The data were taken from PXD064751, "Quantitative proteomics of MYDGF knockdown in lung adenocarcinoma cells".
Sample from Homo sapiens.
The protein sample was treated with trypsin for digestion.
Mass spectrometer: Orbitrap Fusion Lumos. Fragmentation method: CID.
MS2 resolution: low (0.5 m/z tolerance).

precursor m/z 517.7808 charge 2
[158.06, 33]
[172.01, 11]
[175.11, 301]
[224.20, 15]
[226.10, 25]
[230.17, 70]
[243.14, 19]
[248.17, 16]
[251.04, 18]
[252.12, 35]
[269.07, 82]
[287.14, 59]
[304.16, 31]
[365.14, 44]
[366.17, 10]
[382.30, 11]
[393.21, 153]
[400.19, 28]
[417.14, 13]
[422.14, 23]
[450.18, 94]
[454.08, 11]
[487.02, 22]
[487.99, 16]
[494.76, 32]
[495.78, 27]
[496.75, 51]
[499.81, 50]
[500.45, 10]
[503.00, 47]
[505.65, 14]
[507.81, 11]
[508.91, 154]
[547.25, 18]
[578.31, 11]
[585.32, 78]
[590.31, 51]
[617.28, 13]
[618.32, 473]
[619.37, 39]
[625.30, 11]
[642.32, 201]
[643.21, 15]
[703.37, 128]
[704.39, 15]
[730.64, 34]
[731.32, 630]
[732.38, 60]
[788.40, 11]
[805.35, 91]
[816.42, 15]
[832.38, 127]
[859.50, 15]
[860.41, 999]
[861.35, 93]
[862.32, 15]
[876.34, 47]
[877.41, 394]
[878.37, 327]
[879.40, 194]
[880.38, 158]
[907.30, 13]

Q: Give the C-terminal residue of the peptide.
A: R (arginine).

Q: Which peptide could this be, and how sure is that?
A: [TMT6plex]-M[Dioxidation]GPAIER
Confidence: 0.90
Other candidates: none

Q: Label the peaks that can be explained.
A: [(158.06, "y1-NH3+"), (175.11, "y1+"), (287.14, "y2-NH3+"), (304.16, "y2+"), (365.14, "a1+"), (393.21, "b1+"), (400.19, "y3-NH3+"), (422.14, "a2+"), (450.18, "b2+"), (508.91, "parent-H2O++"), (585.32, "y5+"), (590.31, "a4+"), (618.32, "b4+"), (619.37, "b4+ iso1"), (642.32, "y6+"), (643.21, "y6+ iso1"), (703.37, "a5+"), (731.32, "b5+"), (732.38, "b5+ iso1"), (832.38, "a6+"), (860.41, "b6+"), (861.35, "b6+ iso1")]

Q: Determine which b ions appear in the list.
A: b1, b2, b4, b5 and b6.

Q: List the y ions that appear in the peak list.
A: y1, y2, y5 and y6.

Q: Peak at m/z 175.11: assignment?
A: That's y1+ at m/z 175.11, in other words the last residue (R), charge 1+.

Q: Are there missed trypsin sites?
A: Count: 0.